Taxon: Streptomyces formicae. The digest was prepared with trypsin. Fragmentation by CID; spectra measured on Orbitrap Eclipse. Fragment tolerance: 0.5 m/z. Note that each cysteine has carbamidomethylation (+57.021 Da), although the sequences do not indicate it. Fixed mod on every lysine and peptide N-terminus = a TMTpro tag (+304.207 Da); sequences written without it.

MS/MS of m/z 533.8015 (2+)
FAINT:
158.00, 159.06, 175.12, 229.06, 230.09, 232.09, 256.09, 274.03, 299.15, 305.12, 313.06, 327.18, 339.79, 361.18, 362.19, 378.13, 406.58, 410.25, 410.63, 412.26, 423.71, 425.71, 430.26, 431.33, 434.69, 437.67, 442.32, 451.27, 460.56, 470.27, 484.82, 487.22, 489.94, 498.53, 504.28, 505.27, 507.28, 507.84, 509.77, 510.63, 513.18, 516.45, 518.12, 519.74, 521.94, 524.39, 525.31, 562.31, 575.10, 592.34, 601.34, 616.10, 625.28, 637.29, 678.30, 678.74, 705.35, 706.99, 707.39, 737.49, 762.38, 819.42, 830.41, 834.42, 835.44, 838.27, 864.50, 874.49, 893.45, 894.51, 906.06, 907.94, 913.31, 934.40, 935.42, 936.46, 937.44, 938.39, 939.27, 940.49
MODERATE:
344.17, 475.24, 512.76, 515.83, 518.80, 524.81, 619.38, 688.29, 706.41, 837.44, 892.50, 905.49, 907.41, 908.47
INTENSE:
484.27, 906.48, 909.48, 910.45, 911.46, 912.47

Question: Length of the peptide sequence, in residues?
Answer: Residue count: 7.

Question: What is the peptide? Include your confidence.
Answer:
  GLSGSWR, 99%

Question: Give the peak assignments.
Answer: 159.06 is W immonium, 175.12 is y1, 344.17 is y2-NH3 or y6-H2O^2, 361.18 is y2, 475.24 is b2, 487.22 is y4-H2O, 505.27 is y4, 524.81 is prec-H2O^2, 562.31 is b3, 592.34 is y5, 601.34 is b4-H2O, 619.38 is b4, 688.29 is y6-NH3 or b5-H2O, 705.35 is y6, 706.41 is b5, 864.50 is a6, 874.49 is b6-H2O, 892.50 is b6, 893.45 is b6 iso1

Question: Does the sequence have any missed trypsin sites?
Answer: Missed sites: 0.

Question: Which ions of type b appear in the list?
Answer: b2, b3, b4, b5 and b6.